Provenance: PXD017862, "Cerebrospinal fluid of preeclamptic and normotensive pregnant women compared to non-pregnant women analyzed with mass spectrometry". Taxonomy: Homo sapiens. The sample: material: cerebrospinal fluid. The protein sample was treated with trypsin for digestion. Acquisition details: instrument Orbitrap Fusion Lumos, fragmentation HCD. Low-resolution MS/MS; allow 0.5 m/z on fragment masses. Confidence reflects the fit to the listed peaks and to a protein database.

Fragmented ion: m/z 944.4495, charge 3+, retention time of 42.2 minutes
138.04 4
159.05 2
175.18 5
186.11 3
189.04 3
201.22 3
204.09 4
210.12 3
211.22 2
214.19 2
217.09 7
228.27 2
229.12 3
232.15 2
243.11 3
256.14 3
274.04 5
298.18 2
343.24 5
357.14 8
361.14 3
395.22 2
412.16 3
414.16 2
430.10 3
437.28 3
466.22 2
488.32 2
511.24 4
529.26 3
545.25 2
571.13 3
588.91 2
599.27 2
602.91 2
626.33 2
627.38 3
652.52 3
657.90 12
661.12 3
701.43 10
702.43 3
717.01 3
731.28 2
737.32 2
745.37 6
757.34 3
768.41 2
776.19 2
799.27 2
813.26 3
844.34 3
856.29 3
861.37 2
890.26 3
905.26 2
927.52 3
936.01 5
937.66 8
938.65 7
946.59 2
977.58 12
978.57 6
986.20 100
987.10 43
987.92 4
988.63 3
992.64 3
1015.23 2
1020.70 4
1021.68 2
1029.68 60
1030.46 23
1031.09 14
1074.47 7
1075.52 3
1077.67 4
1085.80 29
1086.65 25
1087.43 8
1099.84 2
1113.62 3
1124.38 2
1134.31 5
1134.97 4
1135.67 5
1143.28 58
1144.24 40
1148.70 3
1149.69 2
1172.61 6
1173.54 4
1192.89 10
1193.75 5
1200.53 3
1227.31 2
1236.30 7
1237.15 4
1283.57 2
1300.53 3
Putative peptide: SEGSSVNLSPPLEQCVPDRGQQYQGR
Probability: 98%
Other contenders: none
Modifications: none; Formula: C117H187N37O43S; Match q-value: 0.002; Protein's organism: Homo sapiens
Interpreted peaks:
- y1+, 175.18
- y2+, 232.15
- y8+, 992.64
- y17++, 986.20
- y17+++, 657.90
- y18++, 1029.68
- y19++, 1085.80
- y20++, 1143.28
- y21++, 1192.89
- b2+, 217.09
- b3+, 274.04
- b4+, 361.14
- b9+, 861.37
- b6-H2O+, 529.26
- a2+, 189.04